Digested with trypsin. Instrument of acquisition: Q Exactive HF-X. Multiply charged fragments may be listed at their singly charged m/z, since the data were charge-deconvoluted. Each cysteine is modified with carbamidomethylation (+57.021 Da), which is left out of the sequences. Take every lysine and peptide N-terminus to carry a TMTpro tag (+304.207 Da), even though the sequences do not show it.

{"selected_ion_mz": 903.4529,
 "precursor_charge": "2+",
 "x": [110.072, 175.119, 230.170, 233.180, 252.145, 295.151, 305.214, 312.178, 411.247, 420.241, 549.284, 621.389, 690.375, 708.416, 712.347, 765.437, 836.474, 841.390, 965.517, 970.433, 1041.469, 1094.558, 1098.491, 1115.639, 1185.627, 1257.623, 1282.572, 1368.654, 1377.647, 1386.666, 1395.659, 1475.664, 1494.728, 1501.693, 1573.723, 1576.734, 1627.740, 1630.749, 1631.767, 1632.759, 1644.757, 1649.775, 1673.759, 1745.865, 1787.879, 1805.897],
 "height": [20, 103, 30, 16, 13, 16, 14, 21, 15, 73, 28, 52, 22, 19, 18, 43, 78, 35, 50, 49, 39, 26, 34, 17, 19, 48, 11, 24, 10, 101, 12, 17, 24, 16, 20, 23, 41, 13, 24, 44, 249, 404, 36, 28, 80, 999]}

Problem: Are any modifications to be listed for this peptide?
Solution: None to report.

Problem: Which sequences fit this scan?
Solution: DEYEEAGPSIVHR
Posterior probability: 99%

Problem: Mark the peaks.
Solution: [(110.072, "Imm-H"), (175.119, "y1"), (295.151, "y2-NH3"), (305.214, "intact tag"), (312.178, "y2"), (411.247, "y3"), (420.241, "b1"), (549.284, "b2"), (708.416, "y6"), (712.347, "b3"), (765.437, "y7"), (836.474, "y8"), (841.390, "b4"), (965.517, "y9"), (970.433, "b5"), (1041.469, "b6"), (1094.558, "y10"), (1098.491, "b7"), (1257.623, "y11"), (1282.572, "b9"), (1368.654, "y12-H2O"), (1377.647, "b10-H2O"), (1386.666, "y12"), (1395.659, "b10"), (1494.728, "b11"), (1805.897, "p")]

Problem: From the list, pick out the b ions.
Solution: b1, b2, b3, b4, b5, b6, b7, b9, b10 and b11.